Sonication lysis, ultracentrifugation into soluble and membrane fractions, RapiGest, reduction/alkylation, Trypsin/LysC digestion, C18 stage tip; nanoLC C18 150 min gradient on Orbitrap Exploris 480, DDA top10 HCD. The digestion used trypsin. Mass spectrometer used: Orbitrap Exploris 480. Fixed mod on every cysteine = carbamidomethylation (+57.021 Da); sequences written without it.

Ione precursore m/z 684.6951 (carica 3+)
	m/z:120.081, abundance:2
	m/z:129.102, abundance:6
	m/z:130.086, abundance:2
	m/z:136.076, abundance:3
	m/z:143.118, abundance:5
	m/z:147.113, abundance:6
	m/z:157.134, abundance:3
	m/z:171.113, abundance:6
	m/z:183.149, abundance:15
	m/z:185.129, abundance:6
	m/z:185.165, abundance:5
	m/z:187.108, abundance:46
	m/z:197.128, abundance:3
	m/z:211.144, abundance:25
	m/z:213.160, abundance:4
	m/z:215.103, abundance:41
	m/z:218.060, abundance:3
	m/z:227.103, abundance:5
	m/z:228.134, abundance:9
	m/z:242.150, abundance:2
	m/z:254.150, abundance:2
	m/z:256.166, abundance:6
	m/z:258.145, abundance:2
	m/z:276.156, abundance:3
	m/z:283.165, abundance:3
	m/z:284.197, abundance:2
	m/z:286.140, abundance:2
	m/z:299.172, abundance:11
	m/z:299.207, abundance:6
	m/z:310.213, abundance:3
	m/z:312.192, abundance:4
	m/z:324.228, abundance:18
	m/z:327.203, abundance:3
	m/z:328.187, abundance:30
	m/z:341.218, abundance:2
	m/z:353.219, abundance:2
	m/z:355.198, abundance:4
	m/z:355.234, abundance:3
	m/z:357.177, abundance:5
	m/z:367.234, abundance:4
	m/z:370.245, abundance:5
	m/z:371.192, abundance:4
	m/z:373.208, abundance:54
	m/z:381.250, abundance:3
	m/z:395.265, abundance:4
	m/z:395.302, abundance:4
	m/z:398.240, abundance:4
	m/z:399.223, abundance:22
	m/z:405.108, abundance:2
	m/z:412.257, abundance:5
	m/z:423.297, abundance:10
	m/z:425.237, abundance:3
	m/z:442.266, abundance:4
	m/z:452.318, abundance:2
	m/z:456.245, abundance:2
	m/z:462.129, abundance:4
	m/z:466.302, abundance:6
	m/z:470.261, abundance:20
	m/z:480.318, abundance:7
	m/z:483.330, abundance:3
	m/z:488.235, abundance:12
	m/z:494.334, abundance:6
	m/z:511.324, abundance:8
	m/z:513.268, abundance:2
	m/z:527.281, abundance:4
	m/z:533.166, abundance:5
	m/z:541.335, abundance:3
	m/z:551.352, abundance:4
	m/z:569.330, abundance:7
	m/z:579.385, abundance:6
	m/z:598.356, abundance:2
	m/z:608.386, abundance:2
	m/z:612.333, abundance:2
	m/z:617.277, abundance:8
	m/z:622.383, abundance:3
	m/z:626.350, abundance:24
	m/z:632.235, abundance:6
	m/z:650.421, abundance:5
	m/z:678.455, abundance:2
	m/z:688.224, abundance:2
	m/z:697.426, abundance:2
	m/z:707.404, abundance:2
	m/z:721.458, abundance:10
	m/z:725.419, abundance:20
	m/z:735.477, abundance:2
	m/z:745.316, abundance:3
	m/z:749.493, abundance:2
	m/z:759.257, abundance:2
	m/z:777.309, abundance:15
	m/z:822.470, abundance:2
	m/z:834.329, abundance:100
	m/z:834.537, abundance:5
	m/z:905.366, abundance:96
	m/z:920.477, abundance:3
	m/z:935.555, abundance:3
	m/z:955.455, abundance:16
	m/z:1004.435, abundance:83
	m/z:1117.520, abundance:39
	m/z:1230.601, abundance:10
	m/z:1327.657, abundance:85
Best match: DVLAAVGVPLIVAGCEDPEK
Conf.: 99%
Elemental formula: C90H150N22O30S | Calculated mass: 2051.0609 Da | Intensity explained: 85% | Bonds covered: 18 of 19 | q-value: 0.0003
Annotated peaks:
| m/z | ion |
|---|---|
| 129.102 | y1-H2O |
| 130.086 | y1-NH3 |
| 143.118 | AV-CO internal |
| 147.113 | y1 |
| 157.134 | LA-CO internal |
| 171.113 | AV internal |
| 183.149 | PL-CO internal |
| 185.129 | LA internal |
| 185.165 | VL-CO internal |
| 187.108 | y3^2 |
| 197.128 | VP internal |
| 211.144 | PL internal |
| 213.160 | VL internal |
| 215.103 | b2 |
| 218.060 | GC internal |
| 227.103 | PE internal |
| 228.134 | AVG internal |
| 242.150 | AAV internal |
| 254.150 | GVP internal |
| 256.166 | LAA internal |
| 258.145 | y2-H2O |
| 276.156 | y2 |
| 284.197 | VLA internal |
| 299.172 | AAVG internal |
| 310.213 | VPL internal |
| 324.228 | PLI internal |
| 327.203 | AVGV internal |
| 328.187 | b3 |
| 341.218 | IVAG internal |
| 353.219 | VGVP internal |
| 355.198 | y3-H2O |
| 355.234 | VLAA internal |
| 367.234 | GVPL internal |
| 373.208 | y3 |
| 399.223 | b4 |
| 405.108 | CED internal |
| 423.297 | VPLI internal |
| 442.266 | a5 |
| 462.129 | GCED internal |
| 470.261 | b5 |
| 488.235 | y4 |
| 494.334 | PLIVA internal |
| 541.335 | a6 |
| 551.352 | PLIVAG internal |
| 569.330 | b6 |
| 598.356 | a7 |
| 617.277 | y5 |
| 626.350 | b7 |
| 697.426 | a8 |
| 707.404 | b8-H2O |
| 725.419 | b8 |
| 777.309 | y6 |
| 822.470 | b9 |
| 834.329 | y7 |
| 905.366 | y8 |
| 935.555 | b10 |
| 1004.435 | y9 |
| 1117.520 | y10 |
| 1230.601 | y11 |
| 1327.657 | y12 |